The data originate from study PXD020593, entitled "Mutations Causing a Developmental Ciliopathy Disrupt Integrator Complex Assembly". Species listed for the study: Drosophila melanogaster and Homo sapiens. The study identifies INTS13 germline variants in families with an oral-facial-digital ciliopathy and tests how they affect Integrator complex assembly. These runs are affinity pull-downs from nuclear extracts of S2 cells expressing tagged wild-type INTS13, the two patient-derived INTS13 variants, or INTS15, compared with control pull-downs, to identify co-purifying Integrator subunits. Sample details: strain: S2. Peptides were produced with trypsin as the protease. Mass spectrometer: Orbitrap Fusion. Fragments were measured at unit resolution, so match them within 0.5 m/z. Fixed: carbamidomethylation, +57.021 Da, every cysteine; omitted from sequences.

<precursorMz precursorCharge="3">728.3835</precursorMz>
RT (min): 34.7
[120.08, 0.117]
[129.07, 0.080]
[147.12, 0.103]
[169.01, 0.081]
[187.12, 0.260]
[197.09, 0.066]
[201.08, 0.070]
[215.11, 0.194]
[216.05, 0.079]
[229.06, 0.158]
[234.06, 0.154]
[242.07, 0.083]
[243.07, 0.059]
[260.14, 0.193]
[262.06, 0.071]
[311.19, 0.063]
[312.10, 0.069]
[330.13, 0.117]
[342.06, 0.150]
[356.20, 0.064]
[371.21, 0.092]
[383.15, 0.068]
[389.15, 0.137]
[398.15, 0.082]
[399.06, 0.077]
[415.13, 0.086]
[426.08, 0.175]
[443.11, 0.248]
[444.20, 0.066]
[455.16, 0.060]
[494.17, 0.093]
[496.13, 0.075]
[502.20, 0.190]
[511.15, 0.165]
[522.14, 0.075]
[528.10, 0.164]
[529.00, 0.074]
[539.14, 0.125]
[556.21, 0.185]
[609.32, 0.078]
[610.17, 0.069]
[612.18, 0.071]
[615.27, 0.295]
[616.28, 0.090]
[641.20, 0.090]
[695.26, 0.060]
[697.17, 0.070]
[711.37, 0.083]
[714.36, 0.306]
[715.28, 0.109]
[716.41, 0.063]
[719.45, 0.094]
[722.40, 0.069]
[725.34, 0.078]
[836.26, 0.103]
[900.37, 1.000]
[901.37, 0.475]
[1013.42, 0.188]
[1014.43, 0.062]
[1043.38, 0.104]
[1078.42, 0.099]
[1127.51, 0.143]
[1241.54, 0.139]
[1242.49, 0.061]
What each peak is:
- y2, 312.10
- y3, 383.15
- y4, 496.13
- y5, 609.32
- y10 3+, 398.15
- y12 2+, 725.34
- b2, 262.06
- a2, 234.06
- imm. F, 120.08
Likeliest peptide: NFTIEEEEILENLILAHR
Confidence: 0.90
Theoretical neutral mass: 2182.1270 Da | Precursor mass error: +0.8 ppm | Share of listed intensity explained: 9% | Bond coverage: 7 of 17 | Protein's organism: Drosophila melanogaster | Precursor neutral mass: 2182.129 Da | Residues whose order the peaks leave open: N1-F2, T3-E6, I9-L13, H17-R18